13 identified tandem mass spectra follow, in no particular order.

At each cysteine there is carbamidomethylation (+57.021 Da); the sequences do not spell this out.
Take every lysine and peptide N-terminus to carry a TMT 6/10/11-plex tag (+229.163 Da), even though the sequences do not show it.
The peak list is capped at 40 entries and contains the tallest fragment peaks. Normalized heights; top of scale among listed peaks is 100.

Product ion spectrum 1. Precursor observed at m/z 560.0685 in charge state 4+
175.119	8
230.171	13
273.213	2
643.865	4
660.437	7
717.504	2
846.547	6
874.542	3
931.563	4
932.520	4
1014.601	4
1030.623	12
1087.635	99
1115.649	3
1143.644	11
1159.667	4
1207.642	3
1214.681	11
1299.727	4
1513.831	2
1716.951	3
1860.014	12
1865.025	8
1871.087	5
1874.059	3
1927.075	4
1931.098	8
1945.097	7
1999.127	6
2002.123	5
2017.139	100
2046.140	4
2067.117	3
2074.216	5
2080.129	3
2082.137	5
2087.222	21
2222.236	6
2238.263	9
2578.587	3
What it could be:
#1 ASKEGM[+15.9949]EAAVEKQR 90%
Modified residues: oxidation on M6
Calculated monoisotopic mass: 2236.2454 Da
Explained intensity: 24%
Cleavages seen: 6 of 13
Measured neutral mass: 2236.245 Da
Order not shown by the fragments: A1-E4, A8-E11, K12-Q13
Assigned peaks:
175.119	8	y1
230.171	13	cleaved tag
273.213	2	a1
643.865	4	?
660.437	7	y3
717.504	2	a3
846.547	6	a4
874.542	3	b4
931.563	4	b5
932.520	4	?
1014.601	4	b6-CH4SO
1030.623	12	y7
1087.635	99	?
1115.649	3	?
1143.644	11	b7-CH4SO
1159.667	4	y8
1207.642	3	b7
1214.681	11	b8-CH4SO
1299.727	4	y10-CH4SO
1513.831	2	b11-CH4SO
1716.951	3	?
1860.014	12	?
1865.025	8	?
1871.087	5	b12-CH4SO
1874.059	3	?
1927.075	4	?
1931.098	8	?
1945.097	7	?
1999.127	6	?
2002.123	5	?
2017.139	100	?
2046.140	4	?
2067.117	3	?
2074.216	5	?
2080.129	3	?
2082.137	5	?
2087.222	21	?
2222.236	6	?
2238.263	9	?
2578.587	3	?

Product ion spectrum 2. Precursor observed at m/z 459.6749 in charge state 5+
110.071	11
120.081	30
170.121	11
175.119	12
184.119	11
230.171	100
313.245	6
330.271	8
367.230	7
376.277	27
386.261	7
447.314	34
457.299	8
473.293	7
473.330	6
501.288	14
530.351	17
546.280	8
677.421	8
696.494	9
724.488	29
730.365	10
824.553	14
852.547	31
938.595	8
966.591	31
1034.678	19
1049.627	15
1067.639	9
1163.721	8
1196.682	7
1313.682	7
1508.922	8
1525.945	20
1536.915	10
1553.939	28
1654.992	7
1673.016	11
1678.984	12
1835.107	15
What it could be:
#1 HKQNTEKFM[+15.9949]AK 99%
Modified residues: oxidation on M9
Calculated monoisotopic mass: 2293.3388 Da
Explained intensity: 75%
Cleavages seen: 9 of 10
Measured neutral mass: 2293.338 Da
Order not shown by the fragments: F8-M9
Assigned peaks:
110.071	11	imm(H)
120.081	30	imm(F)
170.121	11	?
175.119	12	?
184.119	11	b1++
230.171	100	cleaved tag
313.245	6	?
330.271	8	?
367.230	7	b1
376.277	27	y1
386.261	7	?
447.314	34	y2
457.299	8	?
473.293	7	?
473.330	6	?
501.288	14	?
530.351	17	y3-CH4SO
546.280	8	?
677.421	8	y4-CH4SO
696.494	9	a2
724.488	29	b2
730.365	10	?
824.553	14	a3
852.547	31	b3
938.595	8	a4
966.591	31	b4
1034.678	19	y5-CH4SO
1049.627	15	b5-H2O
1067.639	9	b5
1163.721	8	y6-CH4SO
1196.682	7	b6
1313.682	7	?
1508.922	8	?
1525.945	20	a7
1536.915	10	b7-NH3
1553.939	28	b7
1654.992	7	?
1673.016	11	?
1678.984	12	?
1835.107	15	?

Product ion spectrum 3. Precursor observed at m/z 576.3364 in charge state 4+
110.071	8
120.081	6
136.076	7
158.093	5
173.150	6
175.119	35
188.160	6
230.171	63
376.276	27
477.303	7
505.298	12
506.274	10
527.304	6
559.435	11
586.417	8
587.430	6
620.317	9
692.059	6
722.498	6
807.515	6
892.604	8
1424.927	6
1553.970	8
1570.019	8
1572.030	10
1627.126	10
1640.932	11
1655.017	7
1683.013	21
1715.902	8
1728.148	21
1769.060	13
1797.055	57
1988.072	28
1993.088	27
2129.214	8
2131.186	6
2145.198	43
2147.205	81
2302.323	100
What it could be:
#1 KYGLFKEENPYAR 99%
Modified residues: only the fixed ones
Calculated monoisotopic mass: 2301.3090 Da
Explained intensity: 52%
Cleavages seen: 7 of 12
Measured neutral mass: 2301.316 Da
Order not shown by the fragments: Y2-G3, L4-K6, P10-A12
Assigned peaks:
110.071	8	?
120.081	6	imm(F)
136.076	7	imm(Y)
158.093	5	y1-NH3
173.150	6	?
175.119	35	y1
188.160	6	?
230.171	63	cleaved tag
376.276	27	?
477.303	7	?
505.298	12	?
506.274	10	y4
527.304	6	?
559.435	11	a1
586.417	8	?
587.430	6	b1
620.317	9	y5
692.059	6	?
722.498	6	a2
807.515	6	b3
892.604	8	?
1424.927	6	b6
1553.970	8	b7
1570.019	8	?
1572.030	10	?
1627.126	10	?
1640.932	11	?
1655.017	7	a8
1683.013	21	b8
1715.902	8	y12
1728.148	21	?
1769.060	13	a9
1797.055	57	b9
1988.072	28	?
1993.088	27	?
2129.214	8	?
2131.186	6	?
2145.198	43	?
2147.205	81	?
2302.323	100	parent

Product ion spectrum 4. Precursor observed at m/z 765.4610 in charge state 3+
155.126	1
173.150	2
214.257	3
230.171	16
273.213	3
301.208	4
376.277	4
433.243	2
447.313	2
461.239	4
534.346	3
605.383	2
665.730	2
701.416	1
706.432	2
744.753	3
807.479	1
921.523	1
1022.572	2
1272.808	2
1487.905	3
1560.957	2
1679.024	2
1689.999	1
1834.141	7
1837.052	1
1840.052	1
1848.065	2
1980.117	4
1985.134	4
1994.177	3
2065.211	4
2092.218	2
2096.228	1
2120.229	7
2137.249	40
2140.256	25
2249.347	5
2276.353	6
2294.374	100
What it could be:
#1 ACPKKTNTTASAK 99%
Modified residues: only the fixed ones
Calculated monoisotopic mass: 2293.3599 Da
Explained intensity: 58%
Cleavages seen: 10 of 12
Measured neutral mass: 2293.361 Da
Order not shown by the fragments: P3-K5
Assigned peaks:
155.126	1	?
173.150	2	?
214.257	3	?
230.171	16	cleaved tag
273.213	3	a1
301.208	4	b1
376.277	4	y1
433.243	2	a2
447.313	2	y2
461.239	4	b2
534.346	3	y3
605.383	2	y4
665.730	2	?
701.416	1	?
706.432	2	y5
744.753	3	?
807.479	1	y6
921.523	1	y7
1022.572	2	y8
1272.808	2	b5
1487.905	3	b7
1560.957	2	?
1679.024	2	?
1689.999	1	b9
1834.141	7	y11
1837.052	1	?
1840.052	1	?
1848.065	2	b11
1980.117	4	?
1985.134	4	?
1994.177	3	y12
2065.211	4	?
2092.218	2	?
2096.228	1	?
2120.229	7	?
2137.249	40	?
2140.256	25	?
2249.347	5	?
2276.353	6	?
2294.374	100	parent

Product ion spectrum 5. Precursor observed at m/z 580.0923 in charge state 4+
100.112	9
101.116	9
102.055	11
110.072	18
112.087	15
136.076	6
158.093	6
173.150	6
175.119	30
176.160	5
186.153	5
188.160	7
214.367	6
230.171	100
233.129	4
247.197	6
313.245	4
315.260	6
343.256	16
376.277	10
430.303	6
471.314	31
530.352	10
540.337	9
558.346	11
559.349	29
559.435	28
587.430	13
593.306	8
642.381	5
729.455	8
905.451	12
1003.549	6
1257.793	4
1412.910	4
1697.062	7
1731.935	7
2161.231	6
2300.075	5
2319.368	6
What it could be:
#1 KPLEEKPSQPYSAR 90%
Modified residues: only the fixed ones
Calculated monoisotopic mass: 2316.3410 Da
Explained intensity: 47%
Cleavages seen: 4 of 13
Measured neutral mass: 2316.340 Da
Order not shown by the fragments: P2-K6, P7-Q9, P10-A13
Assigned peaks:
100.112	9	?
101.116	9	?
102.055	11	imm(E)
110.072	18	?
112.087	15	imm(R-NH3)
136.076	6	imm(Y)
158.093	6	y1-NH3
173.150	6	?
175.119	30	y1
176.160	5	?
186.153	5	?
188.160	7	?
214.367	6	?
230.171	100	cleaved tag
233.129	4	?
247.197	6	?
313.245	4	?
315.260	6	?
343.256	16	?
376.277	10	?
430.303	6	?
471.314	31	?
530.352	10	?
540.337	9	?
558.346	11	?
559.349	29	?
559.435	28	a1
587.430	13	b1
593.306	8	y5
642.381	5	?
729.455	8	?
905.451	12	y8
1003.549	6	?
1257.793	4	?
1412.910	4	b6
1697.062	7	?
1731.935	7	?
2161.231	6	?
2300.075	5	?
2319.368	6	?

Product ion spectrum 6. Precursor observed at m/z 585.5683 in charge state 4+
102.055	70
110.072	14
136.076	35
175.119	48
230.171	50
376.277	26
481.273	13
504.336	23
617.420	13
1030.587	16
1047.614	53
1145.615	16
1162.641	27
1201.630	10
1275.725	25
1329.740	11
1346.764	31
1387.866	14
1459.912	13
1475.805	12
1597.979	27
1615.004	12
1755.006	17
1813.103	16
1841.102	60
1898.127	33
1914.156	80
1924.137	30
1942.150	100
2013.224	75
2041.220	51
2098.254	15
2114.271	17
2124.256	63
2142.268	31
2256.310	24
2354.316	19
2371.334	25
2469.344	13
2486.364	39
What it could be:
#1 HNPTVTGHQEQTYLQK 90%
Modified residues: only the fixed ones
Calculated monoisotopic mass: 2338.2435 Da
Explained intensity: 20%
Cleavages seen: 5 of 15
Measured neutral mass: 2338.244 Da
Order not shown by the fragments: H1-N2, P3-Q9, E10-Y13
Assigned peaks:
102.055	70	imm(E)
110.072	14	imm(H)
136.076	35	imm(Y)
175.119	48	?
230.171	50	cleaved tag
376.277	26	y1
481.273	13	b2
504.336	23	y2
617.420	13	y3
1030.587	16	?
1047.614	53	?
1145.615	16	?
1162.641	27	?
1201.630	10	b9
1275.725	25	?
1329.740	11	?
1346.764	31	?
1387.866	14	?
1459.912	13	?
1475.805	12	?
1597.979	27	?
1615.004	12	?
1755.006	17	?
1813.103	16	?
1841.102	60	?
1898.127	33	?
1914.156	80	?
1924.137	30	?
1942.150	100	?
2013.224	75	?
2041.220	51	?
2098.254	15	?
2114.271	17	?
2124.256	63	?
2142.268	31	?
2256.310	24	?
2354.316	19	?
2371.334	25	?
2469.344	13	?
2486.364	39	?

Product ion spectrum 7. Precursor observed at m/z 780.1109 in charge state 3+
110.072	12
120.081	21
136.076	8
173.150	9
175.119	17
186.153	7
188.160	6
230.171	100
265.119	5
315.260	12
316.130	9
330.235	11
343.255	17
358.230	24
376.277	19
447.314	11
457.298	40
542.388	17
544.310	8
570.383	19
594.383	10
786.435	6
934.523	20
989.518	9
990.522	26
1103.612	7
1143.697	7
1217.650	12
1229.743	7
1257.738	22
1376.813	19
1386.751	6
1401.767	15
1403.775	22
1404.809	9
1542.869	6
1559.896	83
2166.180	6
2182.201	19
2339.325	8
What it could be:
#1 QWLEKNFPNEFAK 99%
Modified residues: only the fixed ones
Calculated monoisotopic mass: 2337.3090 Da
Explained intensity: 42%
Cleavages seen: 9 of 12
Measured neutral mass: 2337.311 Da
Order not shown by the fragments: L3-E4, P8-E10
Assigned peaks:
110.072	12	?
120.081	21	imm(F)
136.076	8	?
173.150	9	?
175.119	17	?
186.153	7	?
188.160	6	?
230.171	100	cleaved tag
265.119	5	?
315.260	12	?
316.130	9	?
330.235	11	a1
343.255	17	?
358.230	24	b1
376.277	19	y1
447.314	11	y2
457.298	40	?
542.388	17	?
544.310	8	b2
570.383	19	?
594.383	10	y3
786.435	6	b4
934.523	20	y6
989.518	9	?
990.522	26	?
1103.612	7	?
1143.697	7	b5
1217.650	12	?
1229.743	7	a6
1257.738	22	b6
1376.813	19	a7
1386.751	6	?
1401.767	15	?
1403.775	22	?
1404.809	9	b7
1542.869	6	?
1559.896	83	?
2166.180	6	?
2182.201	19	?
2339.325	8	?

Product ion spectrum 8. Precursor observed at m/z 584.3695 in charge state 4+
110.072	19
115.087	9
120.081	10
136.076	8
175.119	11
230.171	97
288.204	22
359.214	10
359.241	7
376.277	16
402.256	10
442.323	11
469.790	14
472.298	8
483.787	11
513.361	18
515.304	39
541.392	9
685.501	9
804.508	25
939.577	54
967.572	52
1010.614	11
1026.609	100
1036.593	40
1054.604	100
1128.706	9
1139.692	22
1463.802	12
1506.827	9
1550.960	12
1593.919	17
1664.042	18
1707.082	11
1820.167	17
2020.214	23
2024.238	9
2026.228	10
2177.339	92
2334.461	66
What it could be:
#1 IGDLPKNEYLKK 90%
Modified residues: only the fixed ones
Calculated monoisotopic mass: 2333.4494 Da
Explained intensity: 24%
Cleavages seen: 3 of 11
Measured neutral mass: 2333.449 Da
Order not shown by the fragments: I1-D3, P5-K11
Assigned peaks:
110.072	19	?
115.087	9	?
120.081	10	?
136.076	8	imm(Y)
175.119	11	?
230.171	97	cleaved tag
288.204	22	?
359.214	10	?
359.241	7	?
376.277	16	y1
402.256	10	?
442.323	11	?
469.790	14	?
472.298	8	?
483.787	11	?
513.361	18	?
515.304	39	b3
541.392	9	?
685.501	9	?
804.508	25	?
939.577	54	?
967.572	52	?
1010.614	11	?
1026.609	100	?
1036.593	40	?
1054.604	100	?
1128.706	9	?
1139.692	22	?
1463.802	12	?
1506.827	9	?
1550.960	12	?
1593.919	17	?
1664.042	18	?
1707.082	11	y8
1820.167	17	y9
2020.214	23	?
2024.238	9	?
2026.228	10	?
2177.339	92	?
2334.461	66	parent

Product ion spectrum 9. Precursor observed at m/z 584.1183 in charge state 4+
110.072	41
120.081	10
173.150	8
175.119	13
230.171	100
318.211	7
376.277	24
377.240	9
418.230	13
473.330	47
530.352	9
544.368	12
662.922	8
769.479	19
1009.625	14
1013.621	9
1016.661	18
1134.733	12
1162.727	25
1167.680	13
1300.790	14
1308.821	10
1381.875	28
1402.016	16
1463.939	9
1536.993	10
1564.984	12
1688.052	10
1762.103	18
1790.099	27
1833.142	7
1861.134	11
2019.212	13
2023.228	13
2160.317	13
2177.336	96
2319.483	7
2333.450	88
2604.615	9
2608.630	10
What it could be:
#1 FFQKPKTPQAPK 99%
Modified residues: only the fixed ones
Calculated monoisotopic mass: 2332.4442 Da
Explained intensity: 51%
Cleavages seen: 7 of 11
Measured neutral mass: 2332.444 Da
Order not shown by the fragments: F2-K4, P5-K6, P8-Q9
Assigned peaks:
110.072	41	?
120.081	10	imm(F)
173.150	8	?
175.119	13	?
230.171	100	cleaved tag
318.211	7	?
376.277	24	y1
377.240	9	b1
418.230	13	?
473.330	47	y2
530.352	9	?
544.368	12	y3
662.922	8	y8++
769.479	19	y5
1009.625	14	b4
1013.621	9	?
1016.661	18	?
1134.733	12	?
1162.727	25	?
1167.680	13	?
1300.790	14	?
1308.821	10	?
1381.875	28	?
1402.016	16	?
1463.939	9	b6
1536.993	10	a7
1564.984	12	b7
1688.052	10	?
1762.103	18	a9
1790.099	27	b9
1833.142	7	a10
1861.134	11	b10
2019.212	13	?
2023.228	13	?
2160.317	13	?
2177.336	96	?
2319.483	7	?
2333.450	88	parent
2604.615	9	?
2608.630	10	?

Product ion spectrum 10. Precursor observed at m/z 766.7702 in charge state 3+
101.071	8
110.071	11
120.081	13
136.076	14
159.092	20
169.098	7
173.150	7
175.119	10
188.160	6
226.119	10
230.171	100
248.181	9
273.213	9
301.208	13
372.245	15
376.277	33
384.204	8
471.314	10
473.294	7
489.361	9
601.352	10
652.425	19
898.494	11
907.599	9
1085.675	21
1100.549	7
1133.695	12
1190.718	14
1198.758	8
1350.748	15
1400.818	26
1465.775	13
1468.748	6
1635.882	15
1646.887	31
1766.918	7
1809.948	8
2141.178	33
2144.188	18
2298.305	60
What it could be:
#1 AAVQKELSDMDYLK 99%
Modified residues: only the fixed ones
Calculated monoisotopic mass: 2297.2910 Da
Explained intensity: 61%
Cleavages seen: 9 of 13
Measured neutral mass: 2297.289 Da
Order not shown by the fragments: Q4-E6, S8-D9, M10-D11
Assigned peaks:
101.071	8	imm(Q)
110.071	11	?
120.081	13	?
136.076	14	imm(Y)
159.092	20	?
169.098	7	?
173.150	7	?
175.119	10	?
188.160	6	?
226.119	10	?
230.171	100	cleaved tag
248.181	9	?
273.213	9	a1
301.208	13	b1
372.245	15	b2
376.277	33	y1
384.204	8	?
471.314	10	b3
473.294	7	?
489.361	9	y2
601.352	10	?
652.425	19	y3
898.494	11	y5
907.599	9	?
1085.675	21	b6
1100.549	7	y7
1133.695	12	?
1190.718	14	?
1198.758	8	b7
1350.748	15	?
1400.818	26	b9
1465.775	13	?
1468.748	6	?
1635.882	15	?
1646.887	31	b11
1766.918	7	?
1809.948	8	b12
2141.178	33	?
2144.188	18	?
2298.305	60	parent

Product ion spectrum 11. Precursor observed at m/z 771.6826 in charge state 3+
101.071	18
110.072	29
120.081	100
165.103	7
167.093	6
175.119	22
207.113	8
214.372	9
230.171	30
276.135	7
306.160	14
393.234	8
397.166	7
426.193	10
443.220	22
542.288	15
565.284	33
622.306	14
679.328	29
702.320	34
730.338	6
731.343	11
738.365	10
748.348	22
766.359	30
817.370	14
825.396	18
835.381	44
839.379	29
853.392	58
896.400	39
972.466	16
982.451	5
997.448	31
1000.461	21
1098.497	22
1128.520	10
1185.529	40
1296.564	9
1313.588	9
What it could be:
#1 YGDGGSSFQSTTGHCVHMR 99%
Modified residues: only the fixed ones
Calculated monoisotopic mass: 2312.0265 Da
Explained intensity: 93%
Cleavages seen: 17 of 18
Measured neutral mass: 2312.026 Da
Order not shown by the fragments: G2-D3
Assigned peaks:
101.071	18	imm(Q)
110.072	29	imm(H)
120.081	100	imm(F)
165.103	7	?
167.093	6	?
175.119	22	y1
207.113	8	?
214.372	9	?
230.171	30	cleaved tag
276.135	7	int FQ
306.160	14	y2
393.234	8	b1
397.166	7	int HCV
426.193	10	y3-NH3
443.220	22	y3
542.288	15	y4
565.284	33	b3
622.306	14	b4
679.328	29	b5
702.320	34	y5
730.338	6	?
731.343	11	?
738.365	10	a6
748.348	22	b6-H2O
766.359	30	b6
817.370	14	?
825.396	18	a7
835.381	44	b7-H2O
839.379	29	y6
853.392	58	b7
896.400	39	y7
972.466	16	a8
982.451	5	b8-H2O
997.448	31	y8
1000.461	21	b8
1098.497	22	y9
1128.520	10	b9
1185.529	40	y10
1296.564	9	y11-NH3
1313.588	9	y11

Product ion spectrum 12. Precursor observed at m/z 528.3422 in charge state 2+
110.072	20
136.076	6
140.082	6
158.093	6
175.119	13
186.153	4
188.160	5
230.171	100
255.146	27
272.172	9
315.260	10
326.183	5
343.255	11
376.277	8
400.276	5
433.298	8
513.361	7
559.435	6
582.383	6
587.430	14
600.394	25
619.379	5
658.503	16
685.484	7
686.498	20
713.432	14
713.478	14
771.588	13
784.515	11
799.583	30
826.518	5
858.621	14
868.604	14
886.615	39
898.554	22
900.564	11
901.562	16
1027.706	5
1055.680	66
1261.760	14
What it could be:
#1 IGLSLAPR 99%
Modified residues: only the fixed ones
Calculated monoisotopic mass: 1054.6702 Da
Explained intensity: 53%
Cleavages seen: 7 of 7
Measured neutral mass: 1054.670 Da
Order not shown by the fragments: none
Assigned peaks:
110.072	20	?
136.076	6	?
140.082	6	?
158.093	6	y1-NH3
175.119	13	y1
186.153	4	?
188.160	5	?
230.171	100	cleaved tag
255.146	27	y2-NH3
272.172	9	y2
315.260	10	a1
326.183	5	y3-NH3
343.255	11	b1
376.277	8	?
400.276	5	b2
433.298	8	?
513.361	7	b3
559.435	6	?
582.383	6	b4-H2O
587.430	14	?
600.394	25	b4
619.379	5	?
658.503	16	?
685.484	7	a5
686.498	20	?
713.432	14	y7
713.478	14	b5
771.588	13	?
784.515	11	b6
799.583	30	?
826.518	5	?
858.621	14	?
868.604	14	?
886.615	39	?
898.554	22	?
900.564	11	?
901.562	16	?
1027.706	5	?
1055.680	66	parent
1261.760	14	?

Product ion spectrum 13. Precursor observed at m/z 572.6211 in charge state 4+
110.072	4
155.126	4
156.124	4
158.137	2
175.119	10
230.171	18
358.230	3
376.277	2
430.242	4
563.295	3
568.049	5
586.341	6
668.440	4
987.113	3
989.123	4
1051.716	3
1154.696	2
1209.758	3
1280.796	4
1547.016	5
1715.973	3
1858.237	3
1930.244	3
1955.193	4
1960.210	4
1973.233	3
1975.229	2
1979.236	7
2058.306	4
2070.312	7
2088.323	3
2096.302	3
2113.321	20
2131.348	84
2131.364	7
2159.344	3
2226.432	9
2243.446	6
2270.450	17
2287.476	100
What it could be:
#1 QLDKSKLKPGTR 90%
Modified residues: only the fixed ones
Calculated monoisotopic mass: 2286.4559 Da
Explained intensity: 40%
Cleavages seen: 4 of 11
Measured neutral mass: 2286.455 Da
Order not shown by the fragments: L2-D3, K4-K8, P9-T11
Assigned peaks:
110.072	4	?
155.126	4	?
156.124	4	?
158.137	2	?
175.119	10	y1
230.171	18	cleaved tag
358.230	3	b1
376.277	2	?
430.242	4	y4
563.295	3	?
568.049	5	y9+++
586.341	6	b3
668.440	4	?
987.113	3	?
989.123	4	?
1051.716	3	?
1154.696	2	?
1209.758	3	?
1280.796	4	?
1547.016	5	?
1715.973	3	?
1858.237	3	b8
1930.244	3	y11
1955.193	4	?
1960.210	4	?
1973.233	3	?
1975.229	2	?
1979.236	7	?
2058.306	4	?
2070.312	7	?
2088.323	3	?
2096.302	3	?
2113.321	20	?
2131.348	84	?
2131.364	7	?
2159.344	3	?
2226.432	9	?
2243.446	6	?
2270.450	17	?
2287.476	100	parent

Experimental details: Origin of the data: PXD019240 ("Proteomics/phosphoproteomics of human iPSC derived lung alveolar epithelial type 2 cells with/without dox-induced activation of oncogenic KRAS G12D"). The specimen is from Homo sapiens. Proteins were digested with trypsin. Acquisition instrument: Q Exactive HF-X. Multiply charged fragments may be listed at their singly charged m/z, since the data were charge-deconvoluted.